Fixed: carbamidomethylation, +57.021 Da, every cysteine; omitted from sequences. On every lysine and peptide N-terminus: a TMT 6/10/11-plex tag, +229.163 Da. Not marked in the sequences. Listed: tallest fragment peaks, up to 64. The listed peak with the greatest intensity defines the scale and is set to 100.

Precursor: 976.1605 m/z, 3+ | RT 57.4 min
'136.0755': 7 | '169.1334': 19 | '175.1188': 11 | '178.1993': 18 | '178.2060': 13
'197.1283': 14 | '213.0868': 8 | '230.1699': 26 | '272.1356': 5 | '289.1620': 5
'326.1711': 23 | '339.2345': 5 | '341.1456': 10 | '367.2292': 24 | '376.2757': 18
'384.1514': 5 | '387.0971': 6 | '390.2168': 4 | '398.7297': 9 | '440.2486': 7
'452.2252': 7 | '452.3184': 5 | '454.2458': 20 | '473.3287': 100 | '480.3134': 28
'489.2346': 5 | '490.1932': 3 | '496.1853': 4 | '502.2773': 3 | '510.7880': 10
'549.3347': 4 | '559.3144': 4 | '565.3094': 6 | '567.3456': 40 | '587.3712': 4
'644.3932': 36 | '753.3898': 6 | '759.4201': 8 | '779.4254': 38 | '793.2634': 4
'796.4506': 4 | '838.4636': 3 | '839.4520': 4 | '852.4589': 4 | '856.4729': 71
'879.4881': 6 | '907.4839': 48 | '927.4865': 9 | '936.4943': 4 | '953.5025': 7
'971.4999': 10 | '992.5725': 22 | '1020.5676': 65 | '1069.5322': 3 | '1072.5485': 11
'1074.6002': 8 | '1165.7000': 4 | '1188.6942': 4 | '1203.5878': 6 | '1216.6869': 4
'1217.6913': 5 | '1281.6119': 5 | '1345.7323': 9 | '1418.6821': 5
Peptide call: HISPDQLPVEYGGTMTDPDGNPK
Conf.: secure, 99%
Modified residues: only the fixed ones | Molecular formula: C122[13C]8H202N30[15N]2O42S | Mass error: +0.4 ppm | Bond coverage: 19 of 22 | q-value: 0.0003 | Protein match: SEC14-like protein 2 (Sec14l2, Q99J08) | Residues: 231-253 | Taxon: Mus musculus | Measured neutral mass: 2925.460 Da
What each peak is: y1 376.2757, y2 473.3287, y3 587.3712, y4 644.3932, y5 759.4201, y6 856.4729, y7 971.4999, y8 1072.5485, y9 1203.5878, y12 1418.6821, b1 367.2292, b2 480.3134, b3 567.3456, b5 779.4254, b5++ 390.2168, b6 907.4839, b6++ 454.2458, b7 1020.5676, b7++ 510.7880, b8++ 559.3144, b9 1216.6869, b10 1345.7323, y6-H2O 838.4636, y6-NH3 839.4520, b3-H2O 549.3347, b7-NH3++ 502.2773, a1 339.2345, a2 452.3184, a6 879.4881, a7 992.5725, a9 1188.6942, int. PV-CO 169.1334, int. PV 197.1283, int. PD 213.0868, int. PVE 326.1711, int. PDQ 341.1456, int. PDGN 384.1514, int. PVEY 489.2346, Y immonium 136.0755, intact tag 230.1699, b9 isotope 1217.6913

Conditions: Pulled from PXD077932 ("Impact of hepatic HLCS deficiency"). Source species: Mus musculus. Conditions of this sample: run type: fraction series; material: liver; genotype: Hlcs floxed; time: 24 h fasted; tmt mix: eGFP-injected control and iCre-injected Hlcs liver knockout; fraction: 15. Proteins were subjected to digestion with trypsin. Spectra from Orbitrap Fusion Lumos, fragmentation method HCD.